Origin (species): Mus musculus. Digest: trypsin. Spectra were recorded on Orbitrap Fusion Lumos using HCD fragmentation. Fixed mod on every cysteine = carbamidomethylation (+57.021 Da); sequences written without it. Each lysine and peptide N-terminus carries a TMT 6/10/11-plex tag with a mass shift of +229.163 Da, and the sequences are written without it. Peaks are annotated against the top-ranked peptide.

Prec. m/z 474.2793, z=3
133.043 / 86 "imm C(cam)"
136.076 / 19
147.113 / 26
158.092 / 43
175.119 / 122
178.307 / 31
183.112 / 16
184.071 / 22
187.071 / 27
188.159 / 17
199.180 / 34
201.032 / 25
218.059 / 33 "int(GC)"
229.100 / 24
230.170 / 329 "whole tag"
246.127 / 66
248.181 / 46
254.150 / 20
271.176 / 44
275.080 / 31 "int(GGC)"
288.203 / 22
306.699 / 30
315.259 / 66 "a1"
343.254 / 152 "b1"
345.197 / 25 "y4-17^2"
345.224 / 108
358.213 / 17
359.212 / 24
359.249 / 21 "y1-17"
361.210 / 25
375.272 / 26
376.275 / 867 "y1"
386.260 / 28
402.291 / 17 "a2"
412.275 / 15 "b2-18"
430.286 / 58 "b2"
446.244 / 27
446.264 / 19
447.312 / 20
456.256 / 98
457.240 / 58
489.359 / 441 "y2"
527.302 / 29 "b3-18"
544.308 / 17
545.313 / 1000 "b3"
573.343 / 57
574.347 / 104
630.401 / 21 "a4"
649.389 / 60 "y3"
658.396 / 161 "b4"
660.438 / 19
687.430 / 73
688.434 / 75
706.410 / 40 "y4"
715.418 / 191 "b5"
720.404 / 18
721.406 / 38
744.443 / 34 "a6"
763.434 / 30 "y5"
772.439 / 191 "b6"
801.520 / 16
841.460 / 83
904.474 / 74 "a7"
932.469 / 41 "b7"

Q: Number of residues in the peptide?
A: The peptide is 9 residues long.

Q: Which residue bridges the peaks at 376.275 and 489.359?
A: The residue matching the gap of 113.084 is leucine or isoleucine (L/I), residue mass 113.084.

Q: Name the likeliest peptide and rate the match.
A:
1) LSDLGGCIK, 99%

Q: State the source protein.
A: Aldehyde dehydrogenase 1A1 (Aldh1a1, P24549), residues 120 to 128.

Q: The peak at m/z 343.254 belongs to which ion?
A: m/z 343.254 is due to b1, that is, the first residue (L), charge 1+.